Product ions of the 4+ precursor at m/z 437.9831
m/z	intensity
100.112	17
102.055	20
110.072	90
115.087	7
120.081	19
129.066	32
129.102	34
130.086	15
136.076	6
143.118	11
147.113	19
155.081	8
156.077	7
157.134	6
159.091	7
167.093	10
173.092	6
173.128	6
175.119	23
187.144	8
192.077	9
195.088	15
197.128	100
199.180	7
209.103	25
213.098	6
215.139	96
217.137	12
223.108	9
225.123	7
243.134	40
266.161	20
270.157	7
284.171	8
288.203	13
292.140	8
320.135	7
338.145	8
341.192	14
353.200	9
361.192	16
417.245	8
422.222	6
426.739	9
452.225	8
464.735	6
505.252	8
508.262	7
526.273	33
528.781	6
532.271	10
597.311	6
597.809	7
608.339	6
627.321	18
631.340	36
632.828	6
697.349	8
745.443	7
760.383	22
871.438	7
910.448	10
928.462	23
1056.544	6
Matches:
1. EILEAHKGPFTGQGHK: very high, 99%
Formula: C78H121N23O23
Precursor mass error: +1.6 ppm
Backbone bonds with an ion: 12 of 15
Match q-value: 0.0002
From protein: Photosystem I P700 chlorophyll a apoprotein A1 (psaA, Q31LJ0)
Protein positions: 335-350
Protein's organism: Synechococcus elongatus
Observed mass: 1747.903 Da
Marked peaks: a(1) = 102.055 | imm(H) = 110.072 | imm(F) = 120.081 | y(1)-18 = 129.102 | y(1)-17 = 130.086 | y(1) = 147.113 | internal GP = 155.081 | internal GH-28 = 167.093 | internal GH = 195.088 | internal AH = 209.103 | a(2) = 215.139 | b(2)-18 = 225.123 | b(2) = 243.134 | y(2)-18 = 266.161 | y(2) = 284.171 | internal EAH-18 = 320.135 | internal EAH = 338.145 | y(3) = 341.192 | y(12)^3 = 422.222 | y(4)-17 = 452.225 | y(9)^2 = 464.735 | y(5) = 526.273 | y(10)^2 = 528.781 | y(11)^2 = 597.311 | y(11)^2 M+1 = 597.809 | y(6) = 627.321 | y(12)^2 = 632.828 | y(13)^2 = 697.349 | y(8) = 871.438 | y(9)-18 = 910.448 | y(9) = 928.462 | y(10) = 1056.544

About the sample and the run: Species sampled: Synechococcus elongatus PCC 7942 = FACHB-805. Conditions of this sample: strain: PCC 7942; material: isolated thylakoid membranes; genotype: wild type; medium: BG11; treatment: growth light (40 µmol photons m-2 s-1); time: 14 days. The proteins had been digested by trypsin. Mass spectrometer used: Q Exactive.